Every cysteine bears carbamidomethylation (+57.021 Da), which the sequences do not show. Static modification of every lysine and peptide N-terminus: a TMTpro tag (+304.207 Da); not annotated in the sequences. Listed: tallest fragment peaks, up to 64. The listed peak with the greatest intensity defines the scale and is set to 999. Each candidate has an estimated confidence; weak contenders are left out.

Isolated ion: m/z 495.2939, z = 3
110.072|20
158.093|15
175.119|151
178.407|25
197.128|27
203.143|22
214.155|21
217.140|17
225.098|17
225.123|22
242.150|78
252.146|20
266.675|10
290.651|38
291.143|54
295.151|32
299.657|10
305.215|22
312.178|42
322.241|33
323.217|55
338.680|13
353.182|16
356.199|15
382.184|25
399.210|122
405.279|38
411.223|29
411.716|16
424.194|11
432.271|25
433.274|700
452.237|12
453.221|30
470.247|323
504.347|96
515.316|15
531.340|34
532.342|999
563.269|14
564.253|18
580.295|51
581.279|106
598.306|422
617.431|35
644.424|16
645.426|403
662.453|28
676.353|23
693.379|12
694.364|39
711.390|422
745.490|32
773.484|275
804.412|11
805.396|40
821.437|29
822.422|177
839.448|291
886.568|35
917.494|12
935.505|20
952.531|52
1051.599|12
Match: QVLQLQASHR - almost certain
Mods: only the fixed ones; Chemical formula: C58[13C]7H111N19[15N]2O18; Calculated mass: 1482.8592 Da; Precursor error: +0.5 ppm; Intensity explained: 92%; Cleavages seen: 9 of 9; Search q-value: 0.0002; Protein: Ribosome-binding protein 1 (RRBP1, Q9P2E9); Protein positions: 865-874; Protein's organism: Homo sapiens; Neutral mass: 1482.860 Da; Order not fixed by the main ion series: none
Fragment assignments: 532.342 is b(2), 433.274 is b(1), 598.306 is y(5), 711.390 is y(6), 645.426 is b(3), 470.247 is y(4), 839.448 is y(7), 773.484 is b(4), 822.422 is y(7)-NH3, 175.119 is y(1), 399.210 is y(3), 581.279 is y(5)-NH3, 504.347 is a(2), 242.150 is internal LQ, 291.143 is y(5)-NH3++, 952.531 is y(8), 580.295 is y(5)-H2O, 312.178 is y(2), 694.364 is y(6)-NH3, 290.651 is y(5)-H2O++, 405.279 is a(1), 886.568 is b(5), 617.431 is a(3), 295.151 is y(2)-NH3, 745.490 is a(4), 453.221 is y(4)-NH3, 821.437 is y(7)-H2O, 411.223 is y(7)-H2O++, 382.184 is y(3)-NH3, 305.215 is tag ion, 214.155 is internal LQ-CO, 110.072 is immonium H, 935.505 is y(8)-NH3, 225.098 is internal SH, 411.716 is y(7)-NH3++, 356.199 is y(6)++, 158.093 is y(1)-NH3, 515.316 is b(2)-NH3, 452.237 is y(4)-H2O, 1051.599 is y(9), 693.379 is y(6)-H2O, 424.194 is internal QASH, 299.657 is y(5)++

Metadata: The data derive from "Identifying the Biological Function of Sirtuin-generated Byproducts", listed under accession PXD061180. Taxonomy: Homo sapiens. Conditions of this sample: strain: HCT116; material: cell lysate; extract: soluble fraction after 48-58 °C heat gradient; multiplexed treatments: water control, O-acetyl-ADP-ribose, ADP-ribose, nicotinamide, NAD, AMP (1 mM each). Peptides were generated by digestion with trypsin. Acquired on Orbitrap Fusion Lumos with HCD.